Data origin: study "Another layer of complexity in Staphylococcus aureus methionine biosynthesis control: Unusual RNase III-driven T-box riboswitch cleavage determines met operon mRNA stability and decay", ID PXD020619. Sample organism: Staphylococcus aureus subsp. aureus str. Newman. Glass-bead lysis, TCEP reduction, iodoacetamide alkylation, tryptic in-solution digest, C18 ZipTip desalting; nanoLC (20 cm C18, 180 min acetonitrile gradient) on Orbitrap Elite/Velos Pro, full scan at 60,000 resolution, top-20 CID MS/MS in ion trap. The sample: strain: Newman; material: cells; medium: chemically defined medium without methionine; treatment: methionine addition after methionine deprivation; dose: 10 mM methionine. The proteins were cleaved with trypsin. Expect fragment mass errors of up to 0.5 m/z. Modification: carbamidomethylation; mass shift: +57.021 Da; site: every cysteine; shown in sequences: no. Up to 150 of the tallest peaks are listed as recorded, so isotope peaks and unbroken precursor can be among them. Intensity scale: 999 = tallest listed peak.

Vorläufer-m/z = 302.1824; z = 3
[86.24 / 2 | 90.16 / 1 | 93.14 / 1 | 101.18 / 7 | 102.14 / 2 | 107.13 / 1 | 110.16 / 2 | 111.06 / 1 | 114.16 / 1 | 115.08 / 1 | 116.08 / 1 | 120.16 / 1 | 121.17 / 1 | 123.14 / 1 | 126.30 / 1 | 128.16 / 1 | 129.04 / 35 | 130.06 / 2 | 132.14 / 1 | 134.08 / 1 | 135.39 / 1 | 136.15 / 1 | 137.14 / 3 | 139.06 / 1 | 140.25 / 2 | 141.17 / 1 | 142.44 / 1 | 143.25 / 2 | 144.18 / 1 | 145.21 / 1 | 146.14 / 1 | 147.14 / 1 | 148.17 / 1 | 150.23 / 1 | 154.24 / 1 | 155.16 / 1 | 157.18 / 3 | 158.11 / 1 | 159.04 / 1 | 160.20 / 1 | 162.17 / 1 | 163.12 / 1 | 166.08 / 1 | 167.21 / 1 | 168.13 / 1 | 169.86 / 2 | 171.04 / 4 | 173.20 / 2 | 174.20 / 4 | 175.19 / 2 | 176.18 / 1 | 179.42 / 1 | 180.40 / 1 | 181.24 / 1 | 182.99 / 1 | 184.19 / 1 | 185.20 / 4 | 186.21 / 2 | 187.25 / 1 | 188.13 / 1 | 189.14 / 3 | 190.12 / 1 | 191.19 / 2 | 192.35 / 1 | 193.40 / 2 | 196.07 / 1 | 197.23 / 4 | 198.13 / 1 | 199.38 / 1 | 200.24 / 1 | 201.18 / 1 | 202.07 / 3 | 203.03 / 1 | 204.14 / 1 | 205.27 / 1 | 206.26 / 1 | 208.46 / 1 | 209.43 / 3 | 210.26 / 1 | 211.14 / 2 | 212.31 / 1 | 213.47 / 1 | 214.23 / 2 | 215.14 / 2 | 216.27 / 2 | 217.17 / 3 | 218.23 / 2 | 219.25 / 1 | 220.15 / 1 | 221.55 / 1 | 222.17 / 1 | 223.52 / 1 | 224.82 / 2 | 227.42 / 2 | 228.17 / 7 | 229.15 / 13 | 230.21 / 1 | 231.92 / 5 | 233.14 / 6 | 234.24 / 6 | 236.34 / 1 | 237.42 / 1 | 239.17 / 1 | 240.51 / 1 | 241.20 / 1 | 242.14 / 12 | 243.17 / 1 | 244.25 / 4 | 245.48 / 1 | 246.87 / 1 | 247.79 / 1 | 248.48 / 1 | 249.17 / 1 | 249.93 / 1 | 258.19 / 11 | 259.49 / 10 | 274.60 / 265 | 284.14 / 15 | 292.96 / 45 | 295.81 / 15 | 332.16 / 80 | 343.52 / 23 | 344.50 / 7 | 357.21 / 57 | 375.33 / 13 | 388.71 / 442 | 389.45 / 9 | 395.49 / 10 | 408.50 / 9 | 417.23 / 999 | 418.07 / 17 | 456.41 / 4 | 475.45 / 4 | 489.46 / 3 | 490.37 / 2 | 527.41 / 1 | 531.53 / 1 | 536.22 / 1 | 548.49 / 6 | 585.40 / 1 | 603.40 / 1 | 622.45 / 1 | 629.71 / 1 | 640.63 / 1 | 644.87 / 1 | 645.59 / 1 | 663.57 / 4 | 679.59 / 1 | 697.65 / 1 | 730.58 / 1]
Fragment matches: b2 at 129.04, y4 2+ at 274.60, b6 2+ at 292.96, y5 2+ at 332.16, b4 at 357.21, y6 2+ at 388.71, y7 2+ or y3-H2O at 417.23
Rank 1: AGIDINR[+10.0083]K[+8.0142]
How sure: confident
Modified residues: a heavy SILAC label on R7 and a heavy SILAC label on K8 | Share of listed intensity explained: 85% | Cleavages seen: 4 of 7 | Measured neutral mass: 903.525 Da | Residues whose order the peaks leave open: A1-G2, I5-N6, R7-K8